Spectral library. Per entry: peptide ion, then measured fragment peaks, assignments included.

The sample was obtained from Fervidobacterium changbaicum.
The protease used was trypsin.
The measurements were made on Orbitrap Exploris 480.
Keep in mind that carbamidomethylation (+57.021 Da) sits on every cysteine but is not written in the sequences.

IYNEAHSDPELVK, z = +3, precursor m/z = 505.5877
120.0809 11
129.1022 39 y1-H2O
130.0863 26 y1-NH3
136.0756 100 imm(Y)
147.1127 50 y1
167.0553 8
175.1190 12
216.0984 8 internal-NE-CO
226.5618 19
227.1031 7 internal-PE
244.0919 14 internal-NE
246.1809 21 y2
247.1442 11
249.1597 44 a2
260.1967 22
276.1011 7
278.1125 12 internal-YN
299.0617 9
301.0588 14
340.1253 10 internal-HSD
340.1796 11
359.2619 11 y3
407.1556 9 internal-YNE
417.0349 10
418.9941 9
439.2534 7 internal-PELV
462.7453 14 y8++
498.2602 10 y9++
585.3600 52 y5
619.8012 18 y11++
654.2427 13
701.3351 29 y12++
787.4205 24 y7
817.3113 24
880.3290 11
924.4754 21 y8
993.4280 8
995.5215 11 y9
1043.4061 16
1156.4865 14 b10
Confidence: 99%

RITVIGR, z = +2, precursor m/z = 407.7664
120.0809 23
129.1022 71
130.0862 13
136.0755 49
143.1178 11
147.1130 18
156.0768 11
157.1083 17 y1-H2O
158.0926 32 y1-NH3
159.0920 17
170.0601 15
173.0924 11
175.1190 88 y1
183.1494 21
215.1153 28 y2-NH3
225.1700 21
226.5330 28
226.5654 43
239.1137 13
267.1090 21
312.9416 13
331.6905 18
362.1820 12
363.6904 12
369.2003 21
380.1936 17
385.7576 11
385.8705 13
399.2537 100 prec-NH3++
425.2093 10
470.3091 25 b4
482.2839 32
494.2364 54
545.3413 45 y5
574.2962 24
583.3911 17 b5
640.4169 22 b6
641.4083 12 y6-NH3
658.4279 41 y6
755.4789 24
Confidence: 99%

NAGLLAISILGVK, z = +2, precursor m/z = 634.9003
120.0806 22
129.1021 16 y1-H2O
136.0761 7
141.0658 10
147.1129 16 y1
158.0921 47 a2
169.0609 8 b2-NH3
171.1134 6 internal-GL
173.1269 5
183.1498 5
185.1295 5 internal-LA
186.0871 100 b2
226.0837 4 b3-NH3
226.5525 81
242.1490 5 internal-AGL
243.1088 75 b3
252.1349 6
303.2019 18 y3
311.1699 9
328.1935 9
339.1664 9 b4-NH3
355.2280 6
356.1911 22 b4
367.2329 8
385.2437 8 internal-LAIS
416.2869 19 y4
424.2564 7
466.3001 5
480.3161 7
504.1344 5
529.3666 4 y5
537.3369 5
616.4037 19 y6
669.4478 4
729.4914 22 y7
800.5224 58 y8
913.6066 52 y9
1026.6980 5 y10
1083.7159 25 y11
1164.7332 11
Confidence: 99%